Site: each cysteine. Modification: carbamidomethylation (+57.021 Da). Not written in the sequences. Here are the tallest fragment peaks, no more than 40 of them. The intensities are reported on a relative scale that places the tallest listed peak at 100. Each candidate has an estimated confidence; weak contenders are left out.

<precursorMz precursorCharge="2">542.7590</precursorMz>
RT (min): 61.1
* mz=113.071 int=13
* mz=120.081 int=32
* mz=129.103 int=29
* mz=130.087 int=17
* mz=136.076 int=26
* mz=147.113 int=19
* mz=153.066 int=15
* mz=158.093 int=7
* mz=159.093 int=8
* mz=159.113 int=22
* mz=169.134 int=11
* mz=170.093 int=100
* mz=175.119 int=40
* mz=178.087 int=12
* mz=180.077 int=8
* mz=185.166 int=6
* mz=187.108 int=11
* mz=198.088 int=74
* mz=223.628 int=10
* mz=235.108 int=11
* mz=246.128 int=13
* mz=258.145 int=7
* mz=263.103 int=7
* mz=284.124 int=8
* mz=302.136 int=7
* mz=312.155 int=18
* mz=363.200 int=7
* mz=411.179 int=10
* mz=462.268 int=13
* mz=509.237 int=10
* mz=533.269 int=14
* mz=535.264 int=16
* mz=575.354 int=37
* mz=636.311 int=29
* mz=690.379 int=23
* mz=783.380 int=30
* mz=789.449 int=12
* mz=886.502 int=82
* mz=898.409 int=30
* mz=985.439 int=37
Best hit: VSDFTSSWR - 99%
Chemical formula: C48H69N13O16
Explained intensity: 32%
Bond coverage: 6 of 8
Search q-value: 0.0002
Stretches of unproven order: S6-W8
Annotation: 120.081 imm. F, 158.093 y1-NH3, 159.093 imm. W, 159.113 a2, 175.119 y1, 187.108 b2, 284.124 b3-H2O, 302.136 b3, 535.264 y4, 636.311 y5, 783.380 y6, 898.409 y7, 985.439 y8

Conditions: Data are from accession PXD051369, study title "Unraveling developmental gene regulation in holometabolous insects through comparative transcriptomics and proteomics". The sample material stems from Bombyx mori. Sample details: material: whole animal; time: pupa, day 3 post-pupation; stage: pupa. enzyme=trypsin. Instrument = Orbitrap Exploris 480; fragmentation = HCD.